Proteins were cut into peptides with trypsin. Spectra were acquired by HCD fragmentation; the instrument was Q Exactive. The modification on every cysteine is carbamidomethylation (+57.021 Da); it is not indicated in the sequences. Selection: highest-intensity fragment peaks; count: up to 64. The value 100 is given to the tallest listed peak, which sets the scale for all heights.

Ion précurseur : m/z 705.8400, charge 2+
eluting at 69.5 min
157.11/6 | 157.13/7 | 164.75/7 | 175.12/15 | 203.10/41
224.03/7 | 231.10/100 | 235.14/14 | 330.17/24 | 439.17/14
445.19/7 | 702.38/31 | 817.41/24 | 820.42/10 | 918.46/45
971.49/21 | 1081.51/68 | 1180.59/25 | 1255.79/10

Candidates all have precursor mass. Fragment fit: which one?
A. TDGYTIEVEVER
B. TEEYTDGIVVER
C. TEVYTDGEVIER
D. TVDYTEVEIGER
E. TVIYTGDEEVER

TEVYTDGEVIER, labeled C.

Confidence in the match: very high
Peak annotations:
ion	m/z
y1-H2O	157.11
y1	175.12
a2	203.10
b2	231.10
b3	330.17
y6	702.38
y7	817.41
y8	918.46
y9	1081.51
y10	1180.59